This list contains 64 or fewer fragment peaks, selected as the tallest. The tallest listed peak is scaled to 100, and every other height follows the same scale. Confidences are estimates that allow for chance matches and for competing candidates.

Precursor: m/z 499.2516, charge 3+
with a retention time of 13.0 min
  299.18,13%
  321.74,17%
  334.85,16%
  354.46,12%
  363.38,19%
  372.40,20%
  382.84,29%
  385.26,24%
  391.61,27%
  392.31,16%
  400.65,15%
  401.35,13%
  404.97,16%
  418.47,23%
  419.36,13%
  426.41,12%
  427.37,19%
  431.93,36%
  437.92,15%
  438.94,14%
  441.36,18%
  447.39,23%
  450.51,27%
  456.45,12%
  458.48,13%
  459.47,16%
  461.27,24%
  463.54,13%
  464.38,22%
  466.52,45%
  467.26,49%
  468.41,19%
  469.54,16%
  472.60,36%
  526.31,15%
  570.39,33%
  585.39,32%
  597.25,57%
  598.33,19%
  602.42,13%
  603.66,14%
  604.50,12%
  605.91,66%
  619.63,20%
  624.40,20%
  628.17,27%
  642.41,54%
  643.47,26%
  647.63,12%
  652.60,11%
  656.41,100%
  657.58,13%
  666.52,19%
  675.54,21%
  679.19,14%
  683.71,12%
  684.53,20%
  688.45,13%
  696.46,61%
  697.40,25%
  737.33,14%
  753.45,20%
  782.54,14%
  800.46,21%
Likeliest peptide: C(+71.04)DHVAVGTGTVTHK
Est. probability: 0.70
Close rivals: none in contention
Labelled peaks: y3 at 385.26 | y5 at 585.39 | y6 at 642.41 | y7++ at 372.40 | y8 at 800.46 | y9++ at 450.51 | b5 at 597.25 | b5++ at 299.18 | b6 at 696.46 | b7 at 753.45 | b9++ at 456.45 | b13++ at 675.54 | y4-NH3 at 467.26 | y6-H2O at 624.40 | b4 or y11-H2O++ at 526.31 | y4-NH3 isotope at 468.41 | b5 isotope at 598.33 | y6 isotope at 643.47 | b6 isotope at 697.40

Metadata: This sample is of Arabidopsis thaliana origin. Sample conditions: strain: Col-0; material: whole seedlings; genotype: overexpression of GFP-ΔMRF7 (lacking DUF593); treatment: GFP-Trap pull-down; time: 2 weeks; medium: half-strength MS agar; extract: GFP-Trap co-immunoprecipitate, in-gel trypsin digest. The enzyme used for digestion was trypsin. Recorded with CID fragmentation (instrument: LTQ Orbitrap Velos). Fragment tolerance: 0.5 m/z.